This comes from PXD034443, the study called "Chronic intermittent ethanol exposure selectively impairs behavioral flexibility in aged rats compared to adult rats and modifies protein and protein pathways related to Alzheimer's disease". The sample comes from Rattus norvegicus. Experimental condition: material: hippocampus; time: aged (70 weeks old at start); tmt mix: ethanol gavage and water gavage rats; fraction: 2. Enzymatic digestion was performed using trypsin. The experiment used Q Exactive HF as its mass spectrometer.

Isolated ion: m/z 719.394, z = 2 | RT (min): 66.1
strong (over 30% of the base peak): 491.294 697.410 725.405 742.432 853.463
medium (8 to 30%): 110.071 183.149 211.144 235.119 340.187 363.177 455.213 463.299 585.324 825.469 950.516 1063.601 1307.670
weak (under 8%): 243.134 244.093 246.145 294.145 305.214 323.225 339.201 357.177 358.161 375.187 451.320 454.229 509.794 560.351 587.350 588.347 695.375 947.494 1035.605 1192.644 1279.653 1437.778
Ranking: {"(tmtpro)-WPHQPIENL": "99%"}
Elemental formula: C61[13C]7H101N15[15N]2O17
Bond coverage: 7 of 8
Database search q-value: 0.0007
Taxon: Rattus norvegicus
Precursor neutral mass: 1436.773 Da
Residues the ladder does not order: N8-L9
Assignments: 110.071 = immonium H, 183.149 = internal PI-CO, 211.144 = internal PI, 235.119 = internal PH, 243.134 = internal IE, 244.093 = internal EN, 246.145 = y2, 305.214 = whole tag, 339.201 = internal QPI, 340.187 = internal PIE, 357.177 = y3-H2O, 358.161 = y3-NH3, 363.177 = internal PHQ, 375.187 = y3, 454.229 = internal PIEN, 463.299 = a1, 491.294 = b1, 560.351 = a2, 585.324 = y5, 588.347 = b2, 695.375 = y6-H2O, 697.410 = a3, 725.405 = b3, 825.469 = a4, 853.463 = b4, 947.494 = y8, 950.516 = b5, 1035.605 = a6, 1063.601 = b6, 1192.644 = b7, 1437.778 = parent